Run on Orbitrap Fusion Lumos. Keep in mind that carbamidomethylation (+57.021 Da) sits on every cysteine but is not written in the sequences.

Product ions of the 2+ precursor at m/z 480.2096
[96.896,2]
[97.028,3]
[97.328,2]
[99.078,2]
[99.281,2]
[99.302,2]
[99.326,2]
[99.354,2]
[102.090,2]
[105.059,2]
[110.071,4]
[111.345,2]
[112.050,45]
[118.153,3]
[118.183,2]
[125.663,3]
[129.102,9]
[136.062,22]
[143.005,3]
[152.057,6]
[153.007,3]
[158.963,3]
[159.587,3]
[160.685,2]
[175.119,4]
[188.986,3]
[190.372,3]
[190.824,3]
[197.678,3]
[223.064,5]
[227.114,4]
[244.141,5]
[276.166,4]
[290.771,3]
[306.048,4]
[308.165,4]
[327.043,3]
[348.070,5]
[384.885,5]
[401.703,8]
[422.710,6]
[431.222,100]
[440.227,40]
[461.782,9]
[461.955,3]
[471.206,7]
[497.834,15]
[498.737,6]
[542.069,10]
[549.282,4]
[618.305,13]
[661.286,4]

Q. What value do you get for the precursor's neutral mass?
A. 958.405 Da, calculated as (m/z − 1.00728) × 2.

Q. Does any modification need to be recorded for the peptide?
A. The answer is yes: phosphorylation on S3.

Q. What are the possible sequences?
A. SRS[Phospho]ICTR - 98%

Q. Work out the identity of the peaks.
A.
ion	m/z
prec-H3PO4^2	431.22
y5-H3PO4	618.31
prec-H2O^2	471.21
b2	244.14
y1	175.12
y2	276.17
b2-NH3	227.11
y4	549.28

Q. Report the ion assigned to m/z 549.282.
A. The peak at m/z 549.282 is y4: the last 4 residues (ICTR), charge 1+.

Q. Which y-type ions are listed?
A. y1, y2 and y4.

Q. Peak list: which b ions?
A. b2.

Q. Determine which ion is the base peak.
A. m/z 431.222 = prec-H3PO4^2; the whole peptide after loss of phosphoric acid.